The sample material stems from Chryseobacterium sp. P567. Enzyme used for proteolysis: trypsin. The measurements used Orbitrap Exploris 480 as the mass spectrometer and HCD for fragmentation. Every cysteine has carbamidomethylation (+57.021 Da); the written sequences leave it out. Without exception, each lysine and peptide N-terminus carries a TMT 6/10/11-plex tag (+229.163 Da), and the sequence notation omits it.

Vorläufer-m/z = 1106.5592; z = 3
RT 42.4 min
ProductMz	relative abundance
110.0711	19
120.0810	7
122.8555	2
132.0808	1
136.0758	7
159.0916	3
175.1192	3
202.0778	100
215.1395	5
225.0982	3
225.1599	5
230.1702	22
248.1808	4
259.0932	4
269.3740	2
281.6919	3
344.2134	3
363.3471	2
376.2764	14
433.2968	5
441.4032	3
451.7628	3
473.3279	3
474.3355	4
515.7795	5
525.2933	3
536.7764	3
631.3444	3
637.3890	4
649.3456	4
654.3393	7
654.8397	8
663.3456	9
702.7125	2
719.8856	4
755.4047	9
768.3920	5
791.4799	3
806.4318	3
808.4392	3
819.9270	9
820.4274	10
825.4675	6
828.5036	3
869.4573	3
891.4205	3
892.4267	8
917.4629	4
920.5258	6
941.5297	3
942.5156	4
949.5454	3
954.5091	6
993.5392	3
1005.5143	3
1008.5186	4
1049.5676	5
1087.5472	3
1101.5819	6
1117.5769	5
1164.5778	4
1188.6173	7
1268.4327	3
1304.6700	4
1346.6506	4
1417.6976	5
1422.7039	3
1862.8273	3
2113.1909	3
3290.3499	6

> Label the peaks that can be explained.
376.28 = y1 +K, 637.39 = y3 +FN, 825.47 = y5 +ST, 954.51 = y6 +E, 1117.58 = y7 +Y, 1417.70 = y9 +NW, 344.21 = b1 +N, 631.34 = b3 +WT, 917.46 = b6 +TGQ, 1101.58 = b8 +LA, 1188.62 = b9 +S, 663.35 = b10^2+ +H, 719.89 = b11^2+ +I, 755.40 = b12^2+ +A, 819.93 = b13^2+ +E, 869.46 = b14^2+ +V, 808.44 = y5-NH3, 654.34 = b10-H2O^2+, 110.07 = Imm-H, 120.08 = Imm-F, 136.08 = Imm-Y, 159.09 = Imm-W, 230.17 = tag ion, 654.84 = b10-H2O^2+ isotope, 820.43 = b13^2+ isotope

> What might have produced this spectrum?
NWTTGQLASHIAEVYNWYESTFNK
Confidence: 99%

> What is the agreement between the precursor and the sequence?
The expected m/z is 1106.5592, making the error 0.0 ppm.

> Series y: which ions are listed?
y1, y3, y5, y6, y7 and y9.